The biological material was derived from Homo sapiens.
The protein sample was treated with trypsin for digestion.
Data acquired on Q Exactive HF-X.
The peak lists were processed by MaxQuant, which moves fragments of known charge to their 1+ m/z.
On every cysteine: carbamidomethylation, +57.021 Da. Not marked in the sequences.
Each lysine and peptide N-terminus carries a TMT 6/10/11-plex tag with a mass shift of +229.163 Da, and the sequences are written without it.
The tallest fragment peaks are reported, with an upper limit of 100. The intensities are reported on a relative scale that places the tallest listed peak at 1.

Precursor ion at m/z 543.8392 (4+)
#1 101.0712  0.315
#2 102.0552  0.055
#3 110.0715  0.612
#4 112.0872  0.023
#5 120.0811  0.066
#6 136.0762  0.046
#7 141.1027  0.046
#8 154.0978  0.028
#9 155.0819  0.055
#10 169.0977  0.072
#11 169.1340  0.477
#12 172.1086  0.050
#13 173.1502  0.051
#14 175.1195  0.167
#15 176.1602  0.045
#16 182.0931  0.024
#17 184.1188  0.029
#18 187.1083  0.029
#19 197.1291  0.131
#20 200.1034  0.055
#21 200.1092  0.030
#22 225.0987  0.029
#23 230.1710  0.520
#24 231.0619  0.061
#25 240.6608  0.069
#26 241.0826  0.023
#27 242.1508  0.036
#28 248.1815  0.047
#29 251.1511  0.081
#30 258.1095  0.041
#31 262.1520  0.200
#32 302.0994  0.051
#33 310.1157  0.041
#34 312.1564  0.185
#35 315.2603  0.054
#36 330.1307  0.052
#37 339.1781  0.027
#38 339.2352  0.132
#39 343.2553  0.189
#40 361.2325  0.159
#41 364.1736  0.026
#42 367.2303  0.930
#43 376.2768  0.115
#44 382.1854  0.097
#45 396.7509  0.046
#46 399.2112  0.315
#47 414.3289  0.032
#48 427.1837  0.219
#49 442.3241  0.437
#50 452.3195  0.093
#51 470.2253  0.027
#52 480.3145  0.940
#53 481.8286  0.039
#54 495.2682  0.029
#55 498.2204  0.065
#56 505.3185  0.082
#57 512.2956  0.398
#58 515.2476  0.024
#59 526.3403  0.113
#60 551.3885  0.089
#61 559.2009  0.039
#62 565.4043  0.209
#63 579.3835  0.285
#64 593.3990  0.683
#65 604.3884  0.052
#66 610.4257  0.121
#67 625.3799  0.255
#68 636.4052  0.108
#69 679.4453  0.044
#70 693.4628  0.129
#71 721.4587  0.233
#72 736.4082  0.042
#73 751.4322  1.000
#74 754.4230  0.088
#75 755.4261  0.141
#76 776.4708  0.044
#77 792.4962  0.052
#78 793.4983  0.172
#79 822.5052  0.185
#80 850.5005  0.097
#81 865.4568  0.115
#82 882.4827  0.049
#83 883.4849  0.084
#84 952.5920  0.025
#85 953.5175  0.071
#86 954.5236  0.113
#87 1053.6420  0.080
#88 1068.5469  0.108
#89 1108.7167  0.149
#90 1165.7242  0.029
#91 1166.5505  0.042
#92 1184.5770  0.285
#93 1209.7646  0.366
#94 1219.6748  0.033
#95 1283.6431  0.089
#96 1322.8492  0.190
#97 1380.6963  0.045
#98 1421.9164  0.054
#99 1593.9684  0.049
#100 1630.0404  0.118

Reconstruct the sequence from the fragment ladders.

The precursor is at m/z 543.8392, its charge is 4+, and its neutral mass is 2171.328 Da.

We read the y series from the C-terminus, starting from water plus a proton (19.018):
y1 376.2768: +357.2590 = K(+229.16)
y2 505.3185: +129.0417 = E
y3 604.3884: +99.0699 = V
y5 1108.7167: +504.3283 = a gap that could be F + K(+229.16)
y6 1209.7646: +101.0479 = T
y7 1322.8492: +113.0846 = L/I
y8 1421.9164: +99.0672 = V
y10 1593.9684: +172.0520 = a gap that could be D + G
Delta (MH+ - last y): 578.37 = an open gap

Beginning at a proton (1.007), read the b ions from the N-terminus:
b1 343.2553: +342.2480 = L/I with the terminal +229.16
b2 442.3241: +99.0688 = V
b3 579.3835: +137.0594 = H
b4 636.4052: +57.0217 = G
b5 751.4322: +115.0270 = D
b6 850.5005: +99.0683 = V

Combined: LVHGDVLT[504.3283 Da]VEK. These steps give only the mass of each gap. L = Leu or Ile.

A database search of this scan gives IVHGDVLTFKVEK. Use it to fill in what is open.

Gap 504.3283 -> FK[+229.1629] (504.326)
Calculated mass 2171.329 Da; observed 2171.328 Da.

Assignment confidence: 0.99
Fragment assignments: 102.0552 is imm. E; 110.0715 is imm. H; 120.0811 is imm. F; 230.1710 is whole tag; 310.1157 is int. HGD; 315.2603 is a(1)+; 343.2553 is b(1)+; 376.2768 is y(1)+; 414.3289 is a(2)+; 442.3241 is b(2)+; 505.3185 is y(2)+; 551.3885 is a(3)+; 579.3835 is b(3)+; 604.3884 is y(3)+; 636.4052 is b(4)+; 751.4322 is b(5)+; 776.4708 is b(10)-NH3++; 822.5052 is a(6)+; 850.5005 is b(6)+; 1108.7167 is y(5)+; 1209.7646 is y(6)+; 1322.8492 is y(7)+; 1421.9164 is y(8)+; 1593.9684 is y(10)+